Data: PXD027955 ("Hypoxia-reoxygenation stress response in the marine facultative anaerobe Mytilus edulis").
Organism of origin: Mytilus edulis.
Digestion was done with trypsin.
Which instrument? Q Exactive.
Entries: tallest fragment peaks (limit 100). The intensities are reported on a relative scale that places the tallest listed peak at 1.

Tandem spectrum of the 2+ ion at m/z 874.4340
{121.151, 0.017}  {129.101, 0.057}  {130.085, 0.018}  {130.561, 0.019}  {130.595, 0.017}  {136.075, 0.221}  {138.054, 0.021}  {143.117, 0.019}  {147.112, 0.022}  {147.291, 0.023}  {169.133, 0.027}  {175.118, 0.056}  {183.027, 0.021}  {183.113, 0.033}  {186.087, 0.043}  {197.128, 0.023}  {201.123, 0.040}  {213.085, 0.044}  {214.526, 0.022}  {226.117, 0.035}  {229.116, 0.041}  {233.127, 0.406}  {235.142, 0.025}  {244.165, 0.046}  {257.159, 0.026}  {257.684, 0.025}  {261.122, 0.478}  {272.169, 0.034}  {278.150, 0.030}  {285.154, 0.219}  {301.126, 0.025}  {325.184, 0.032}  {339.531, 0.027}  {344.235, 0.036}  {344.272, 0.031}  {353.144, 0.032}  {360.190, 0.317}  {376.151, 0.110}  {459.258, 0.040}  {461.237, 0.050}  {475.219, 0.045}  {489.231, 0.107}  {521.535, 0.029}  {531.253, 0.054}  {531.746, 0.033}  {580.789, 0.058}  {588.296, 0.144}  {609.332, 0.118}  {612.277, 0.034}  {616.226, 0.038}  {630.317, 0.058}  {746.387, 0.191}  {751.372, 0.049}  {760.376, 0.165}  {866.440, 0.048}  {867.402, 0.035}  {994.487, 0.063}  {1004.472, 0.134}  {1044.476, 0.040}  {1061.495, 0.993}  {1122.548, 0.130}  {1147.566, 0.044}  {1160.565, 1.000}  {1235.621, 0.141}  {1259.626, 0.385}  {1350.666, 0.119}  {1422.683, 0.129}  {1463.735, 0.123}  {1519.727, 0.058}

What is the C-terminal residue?
Arginine [R].

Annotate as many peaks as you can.
mz,ion
136.075,Y immonium
175.118,y1
201.123,a2
213.085,internal DP
229.116,b2
233.127,internal PY-CO
261.122,internal PY
301.126,internal HY
360.190,internal PYV
376.151,internal DPY
459.258,internal PYVV
461.237,a4
489.231,b4
531.253,y9++
580.789,y10++
588.296,b5
609.332,y5
630.317,y11++
746.387,y6
751.372,y13-H2O++
760.376,y13++
1004.472,y8
1044.476,y9-NH3
1061.495,y9
1160.565,y10
1259.626,y11
1422.683,y12
1519.727,y13

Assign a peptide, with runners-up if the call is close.
LDPYVVGEEHYTVAR
Reliability: 0.99

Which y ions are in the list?
y1, y5, y6, y8, y9, y10, y11, y12 and y13.